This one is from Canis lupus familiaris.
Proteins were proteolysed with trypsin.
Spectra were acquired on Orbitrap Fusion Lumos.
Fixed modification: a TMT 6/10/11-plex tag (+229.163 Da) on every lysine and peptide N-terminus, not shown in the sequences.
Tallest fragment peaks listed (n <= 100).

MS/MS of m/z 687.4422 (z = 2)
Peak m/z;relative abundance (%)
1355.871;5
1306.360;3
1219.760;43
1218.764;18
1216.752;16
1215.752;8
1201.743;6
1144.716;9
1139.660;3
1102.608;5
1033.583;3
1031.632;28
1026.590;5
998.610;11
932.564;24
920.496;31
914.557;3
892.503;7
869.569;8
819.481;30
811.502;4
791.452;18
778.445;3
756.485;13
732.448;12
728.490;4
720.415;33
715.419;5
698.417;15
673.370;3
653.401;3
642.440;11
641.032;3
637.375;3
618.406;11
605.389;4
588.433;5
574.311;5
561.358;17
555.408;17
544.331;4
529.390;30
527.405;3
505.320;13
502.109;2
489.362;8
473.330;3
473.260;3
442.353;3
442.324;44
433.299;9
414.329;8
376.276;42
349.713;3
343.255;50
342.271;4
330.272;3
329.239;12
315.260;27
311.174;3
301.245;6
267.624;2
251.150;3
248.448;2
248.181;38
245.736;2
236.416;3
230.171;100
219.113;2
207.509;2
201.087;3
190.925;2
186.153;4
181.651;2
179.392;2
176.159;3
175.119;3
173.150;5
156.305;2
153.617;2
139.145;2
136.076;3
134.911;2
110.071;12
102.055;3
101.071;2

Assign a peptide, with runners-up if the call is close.
IVLSNLEK, very high, 99%

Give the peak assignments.
230.171 [tag ion]; 343.255 [b1]; 442.324 [b2]; 376.276 [y1]; 819.481 [y5]; 1031.632 [y7]; 315.260 [a1]; 932.564 [y6]; 555.408 [b3]; 505.320 [y2]; 756.485 [b5]; 732.448 [y4]; 998.610 [b7]; 642.440 [b4]; 618.406 [y3]; 869.569 [b6]; 414.329 [a2]; 715.419 [y4-17]; 728.490 [a5]; 102.055 [Imm-E]; 914.557 [y6-18]

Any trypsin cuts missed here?
There are none.